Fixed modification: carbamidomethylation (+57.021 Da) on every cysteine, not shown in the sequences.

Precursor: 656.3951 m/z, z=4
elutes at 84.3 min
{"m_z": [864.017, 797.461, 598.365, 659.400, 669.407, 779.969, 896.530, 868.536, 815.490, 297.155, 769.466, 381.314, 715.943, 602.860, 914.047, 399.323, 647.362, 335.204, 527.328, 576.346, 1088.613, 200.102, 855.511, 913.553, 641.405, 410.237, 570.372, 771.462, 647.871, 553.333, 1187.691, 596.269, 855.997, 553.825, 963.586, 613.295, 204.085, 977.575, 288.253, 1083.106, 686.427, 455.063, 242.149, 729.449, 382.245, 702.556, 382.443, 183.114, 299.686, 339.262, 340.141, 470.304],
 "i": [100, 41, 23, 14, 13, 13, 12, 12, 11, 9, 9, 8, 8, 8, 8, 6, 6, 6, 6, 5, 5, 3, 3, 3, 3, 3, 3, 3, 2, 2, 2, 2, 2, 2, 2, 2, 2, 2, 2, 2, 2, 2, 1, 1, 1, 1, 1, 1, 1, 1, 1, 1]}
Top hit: RLTVGAAQVPAQLLVGALRVLAYSR
ID confidence: 0.99
Modified residues: none
Chemical formula: C118H204N36O31
Theoretical neutral mass: 2621.5493 Da
Explained intensity: 85%
Cleavages seen: 13 of 24
Protein's organism: Homo sapiens
Precursor neutral mass: 2621.551 Da
Order taken from the database: R1-V4, G16-A17, L18-R25
Ion assignments:
| m/z | ion |
|---|---|
| 977.575 | y8 |
| 553.333 | y10^2+ |
| 602.860 | y11^2+ |
| 659.400 | y12^2+ |
| 715.943 | y13^2+ |
| 779.969 | y14^2+ |
| 815.490 | y15^2+ |
| 864.017 | y16^2+ |
| 576.346 | y16^3+ |
| 913.553 | y17^2+ |
| 470.304 | b4 |
| 527.328 | b5 |
| 598.365 | b6 |
| 299.686 | b6^2+ |
| 669.407 | b7 |
| 335.204 | b7^2+ |
| 797.461 | b8 |
| 896.530 | b9 |
| 1088.613 | y10-17 |
| 1187.691 | y11-17 |
| 771.462 | y14-17^2+ |
| 855.511 | y16-17^2+ |
| 570.372 | a6 |
| 641.405 | a7 |
| 769.466 | a8 |
| 868.536 | a9 |
| 200.102 | internal AQ |
| 242.149 | internal QL |
| 297.155 | internal PAQ |
| 410.237 | internal PAQL |

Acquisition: The sample was sourced from Homo sapiens. Experimental condition: material: urine; method: MStern blot, Q Exactive, 75 min gradient, DDA. Digestion was done with trypsin. The fragments were produced by HCD.